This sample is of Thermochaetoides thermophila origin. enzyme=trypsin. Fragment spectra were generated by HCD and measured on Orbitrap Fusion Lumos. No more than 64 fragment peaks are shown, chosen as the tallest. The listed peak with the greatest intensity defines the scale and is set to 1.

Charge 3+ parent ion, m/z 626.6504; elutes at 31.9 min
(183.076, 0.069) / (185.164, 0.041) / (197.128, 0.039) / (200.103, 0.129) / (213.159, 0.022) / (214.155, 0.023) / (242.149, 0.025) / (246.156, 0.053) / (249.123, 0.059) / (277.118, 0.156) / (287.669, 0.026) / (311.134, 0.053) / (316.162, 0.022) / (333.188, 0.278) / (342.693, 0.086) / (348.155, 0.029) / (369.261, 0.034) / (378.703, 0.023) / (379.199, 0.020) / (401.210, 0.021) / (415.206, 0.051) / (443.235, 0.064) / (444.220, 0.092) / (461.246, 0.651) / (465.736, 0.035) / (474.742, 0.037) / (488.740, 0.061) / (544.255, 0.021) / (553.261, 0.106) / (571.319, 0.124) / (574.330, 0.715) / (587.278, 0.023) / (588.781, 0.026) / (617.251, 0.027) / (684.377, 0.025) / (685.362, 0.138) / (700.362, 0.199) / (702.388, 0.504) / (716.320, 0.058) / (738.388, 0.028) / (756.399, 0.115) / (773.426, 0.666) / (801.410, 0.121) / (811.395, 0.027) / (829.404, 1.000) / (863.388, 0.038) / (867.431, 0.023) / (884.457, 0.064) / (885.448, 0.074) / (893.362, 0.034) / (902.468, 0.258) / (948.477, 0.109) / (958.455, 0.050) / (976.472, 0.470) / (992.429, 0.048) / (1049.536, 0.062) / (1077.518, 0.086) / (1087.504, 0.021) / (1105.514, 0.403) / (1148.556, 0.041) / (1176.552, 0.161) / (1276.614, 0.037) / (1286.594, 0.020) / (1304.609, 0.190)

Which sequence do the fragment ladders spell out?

A neutral mass of 1876.929 Da follows from the precursor at m/z 626.6504 with charge 3+.

The y ions, taken from the C-terminus, build up from water plus a proton (19.018):
y2 246.156: +227.138 = perhaps A + R, or L/I + N, or Q + V (order unknown)
y3 333.188: +87.032 = S
y4 461.246: +128.058 = Q
y5 574.330: +113.084 = L/I
y6 702.388: +128.058 = Q
y7 773.426: +71.038 = A
y8 902.468: +129.042 = E
y9 1049.536: +147.068 = F
What is left from the last y ion to MH+: 828.40 = an unassigned stretch

b ladder, starting at 1.007 for a proton, read from the N-terminus:
b2 213.159: +212.152 = perhaps L/I + V (order unknown)
b3 369.261: +156.102 = R
b5 571.319: +202.058 = perhaps A + M, or D + S (order unknown)
b6 700.362: +129.043 = E
b7 829.404: +129.042 = E
b8 976.472: +147.068 = F
b9 1105.514: +129.042 = E
b10 1176.552: +71.038 = A
b11 1304.609: +128.057 = Q

These steps get as far as {212.152}R{202.058}EEFEAQLQS{227.138}, leaving the gaps open. Any L could be I.

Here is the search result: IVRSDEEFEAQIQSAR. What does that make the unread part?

IV accounts for the 212.152 gap (calc. 212.152).
SD accounts for the 202.058 gap (calc. 202.059).
AR accounts for the 227.138 gap (calc. 227.138).
Calculated mass 1876.928 Da; observed 1876.929 Da.

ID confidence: 0.99
Peak assignments:
185.16  a2+
200.10  AQ internal
213.16  b2+
214.16  QI-CO internal
242.15  QI internal
246.16  y2+
249.12  EF-CO internal
277.12  EF internal
287.67  y5++
316.16  y3-NH3+
333.19  y3+
342.69  y6-H2O++
348.16  FEA internal
369.26  b3+
378.70  y7-NH3++
415.21  b7++
443.24  y4-H2O+
444.22  y4-NH3+
461.25  y4+
488.74  b8++
544.26  b9-H2O++
553.26  b9++
571.32  b5+
574.33  y5+
588.78  b10++
684.38  y6-H2O+
685.36  y6-NH3+
700.36  b6+
702.39  y6+
756.40  y7-NH3+
773.43  y7+
801.41  a7+
811.40  b7-H2O+
829.40  b7+
884.46  y8-H2O+
885.45  y8-NH3+
902.47  y8+
948.48  a8+
958.46  b8-H2O+
976.47  b8+
1049.54  y9+
1077.52  a9+
1087.50  b9-H2O+
1105.51  b9+
1148.56  a10+
1176.55  b10+
1276.61  a11+
1286.59  b11-H2O+
1304.61  b11+